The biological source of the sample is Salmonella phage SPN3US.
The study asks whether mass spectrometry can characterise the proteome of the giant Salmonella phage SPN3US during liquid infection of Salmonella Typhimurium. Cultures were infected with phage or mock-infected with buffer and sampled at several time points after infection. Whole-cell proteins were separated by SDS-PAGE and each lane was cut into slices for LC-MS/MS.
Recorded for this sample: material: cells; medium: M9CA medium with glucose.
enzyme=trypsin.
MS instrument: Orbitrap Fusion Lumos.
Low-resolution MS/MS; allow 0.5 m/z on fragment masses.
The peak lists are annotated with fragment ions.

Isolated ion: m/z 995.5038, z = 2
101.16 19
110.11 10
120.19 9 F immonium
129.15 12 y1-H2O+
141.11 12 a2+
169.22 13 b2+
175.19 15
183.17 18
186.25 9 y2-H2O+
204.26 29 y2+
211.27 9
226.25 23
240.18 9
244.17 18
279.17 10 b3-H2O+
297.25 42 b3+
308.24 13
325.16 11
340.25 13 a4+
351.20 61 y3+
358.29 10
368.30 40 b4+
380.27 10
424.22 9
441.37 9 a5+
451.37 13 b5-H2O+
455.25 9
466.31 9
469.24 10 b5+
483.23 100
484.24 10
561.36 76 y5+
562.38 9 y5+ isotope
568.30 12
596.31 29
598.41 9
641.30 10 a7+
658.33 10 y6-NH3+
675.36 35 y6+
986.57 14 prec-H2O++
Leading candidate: APQATGE(me)SLDM(ox)AINPIFGK
Est. probability: 0.30
Lower-ranked matches: APQATGESLD(me)M(ox)AINPIFGK (prob. 0.05)
Too few site-determining ions to place the modification firmly.
Precursor neutral mass: 1988.993 Da